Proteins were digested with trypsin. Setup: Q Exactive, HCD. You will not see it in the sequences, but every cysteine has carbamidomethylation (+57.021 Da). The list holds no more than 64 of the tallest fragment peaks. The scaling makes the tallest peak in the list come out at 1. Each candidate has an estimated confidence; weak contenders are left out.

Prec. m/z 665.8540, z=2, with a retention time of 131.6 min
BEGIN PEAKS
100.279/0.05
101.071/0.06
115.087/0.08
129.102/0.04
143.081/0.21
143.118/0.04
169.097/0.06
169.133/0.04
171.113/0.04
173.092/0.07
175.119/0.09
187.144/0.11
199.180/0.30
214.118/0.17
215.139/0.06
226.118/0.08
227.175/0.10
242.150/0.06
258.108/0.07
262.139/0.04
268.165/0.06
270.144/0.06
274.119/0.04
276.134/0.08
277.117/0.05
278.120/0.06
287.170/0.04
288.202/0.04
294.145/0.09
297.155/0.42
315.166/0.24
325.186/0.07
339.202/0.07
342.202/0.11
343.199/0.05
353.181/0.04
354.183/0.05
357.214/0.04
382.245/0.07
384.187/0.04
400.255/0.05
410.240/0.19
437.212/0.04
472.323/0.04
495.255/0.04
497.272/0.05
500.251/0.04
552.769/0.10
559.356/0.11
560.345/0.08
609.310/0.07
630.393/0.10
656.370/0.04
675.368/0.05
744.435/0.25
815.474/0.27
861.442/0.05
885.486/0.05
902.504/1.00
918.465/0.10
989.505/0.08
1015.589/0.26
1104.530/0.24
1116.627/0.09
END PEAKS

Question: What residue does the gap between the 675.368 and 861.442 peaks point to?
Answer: The interval measures 186.074 and matches tryptophan (W), residue mass 186.079.

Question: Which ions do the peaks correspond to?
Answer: y2 +DK at 262.139 | y5 +GLK at 560.345 | y6 +D at 675.368 | y7 +W at 861.442 | y8 +G at 918.465 | y9 +A at 989.505 | y9++ at 495.255 | y10 +D at 1104.530 | y10++ at 552.769 | y11++ +L at 609.310 | b2 +LL at 227.175 | b3 +D at 342.202 | y1-H2O at 129.102 | a2 at 199.180

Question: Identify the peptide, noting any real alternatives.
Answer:
  LLDAGWDGLKDK, confident, 99%
Further peaks fit a co-eluting peptide: AAATISANASAIIR (2+, m/z 665.38): b2 at 143.081 | y1 at 175.119 | b3 at 214.118 | y2 at 288.202 | b4 at 315.166 | y4 at 472.323 | y5 at 559.356 | y6 at 630.393 | y7 at 744.435 | y8 at 815.474 | y9 at 902.504 | y10 at 1015.589